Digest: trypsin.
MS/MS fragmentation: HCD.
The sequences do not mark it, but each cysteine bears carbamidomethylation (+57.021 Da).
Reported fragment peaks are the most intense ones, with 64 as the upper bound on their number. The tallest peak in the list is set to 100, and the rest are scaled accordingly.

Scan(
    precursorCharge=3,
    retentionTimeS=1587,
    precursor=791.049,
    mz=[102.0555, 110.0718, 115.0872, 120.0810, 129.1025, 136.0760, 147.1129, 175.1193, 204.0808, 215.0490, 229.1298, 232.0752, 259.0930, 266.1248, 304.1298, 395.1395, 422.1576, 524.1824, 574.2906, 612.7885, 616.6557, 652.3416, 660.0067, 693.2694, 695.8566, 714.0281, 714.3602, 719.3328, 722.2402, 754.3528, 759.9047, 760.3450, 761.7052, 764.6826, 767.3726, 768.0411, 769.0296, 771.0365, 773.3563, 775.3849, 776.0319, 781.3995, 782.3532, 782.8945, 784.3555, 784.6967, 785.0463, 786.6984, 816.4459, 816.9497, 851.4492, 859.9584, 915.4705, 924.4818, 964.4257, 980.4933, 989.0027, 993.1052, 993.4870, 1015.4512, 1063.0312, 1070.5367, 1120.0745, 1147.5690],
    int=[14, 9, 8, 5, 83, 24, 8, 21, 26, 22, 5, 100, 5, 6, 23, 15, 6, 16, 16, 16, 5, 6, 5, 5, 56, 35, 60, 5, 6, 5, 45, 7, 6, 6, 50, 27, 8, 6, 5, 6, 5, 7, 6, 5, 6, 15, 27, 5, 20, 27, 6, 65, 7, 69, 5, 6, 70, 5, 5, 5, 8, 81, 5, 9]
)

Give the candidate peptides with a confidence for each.
ACYEESLKSRPGTASSSGGSIAR (prob. 99%)

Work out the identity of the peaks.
[(102.0555, "E immonium"), (136.0760, "Y immonium"), (175.1193, "y1"), (204.0808, "a2"), (229.1298, "y2-NH3"), (232.0752, "b2"), (259.0930, "internal-EE"), (395.1395, "b3"), (422.1576, "internal-YEE"), (524.1824, "b4"), (574.2906, "y13(2+)"), (612.7885, "b10(2+)"), (652.3416, "y14(2+)"), (695.8566, "y15(2+)"), (714.0281, "y21(3+)"), (714.3602, "y21(3+) 13C"), (722.2402, "b6-H2O"), (759.9047, "y16(2+)"), (767.3726, "y22(3+)"), (785.0463, "parent-H2O(3+)"), (816.4459, "y17(2+)"), (816.9497, "y17(2+) 13C"), (851.4492, "y18-NH3(2+)"), (859.9584, "y18(2+)"), (915.4705, "y19-H2O(2+)"), (924.4818, "y19(2+)"), (980.4933, "y20-NH3(2+)"), (989.0027, "y20(2+)"), (1070.5367, "y21(2+)"), (1147.5690, "y13")]